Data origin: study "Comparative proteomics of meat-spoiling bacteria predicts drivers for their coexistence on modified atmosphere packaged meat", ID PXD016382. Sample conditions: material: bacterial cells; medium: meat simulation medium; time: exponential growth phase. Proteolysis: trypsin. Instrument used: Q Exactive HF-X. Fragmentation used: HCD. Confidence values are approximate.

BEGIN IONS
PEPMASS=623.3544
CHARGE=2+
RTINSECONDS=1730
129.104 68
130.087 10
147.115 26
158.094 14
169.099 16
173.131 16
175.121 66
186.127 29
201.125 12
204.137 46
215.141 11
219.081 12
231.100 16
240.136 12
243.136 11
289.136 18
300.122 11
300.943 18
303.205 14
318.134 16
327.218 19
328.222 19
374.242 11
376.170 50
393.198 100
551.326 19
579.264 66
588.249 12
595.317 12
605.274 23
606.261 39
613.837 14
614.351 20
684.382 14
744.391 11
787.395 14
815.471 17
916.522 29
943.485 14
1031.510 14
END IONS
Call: GSK[Carbamidomethyl]TELAQAVGK
Confidence in the match: likely
Observed mass: 1244.694 Da
Labelled peaks: y1-18 (129.104), y1-17 (130.087), y1 (147.115), y2-18 (186.127), y2 (204.137), y3 (303.205), y4 (374.242), y10^2 (551.326), p-18^2 (614.351), b7 (744.391), y8 (815.471), y9 (916.522), b9 (943.485)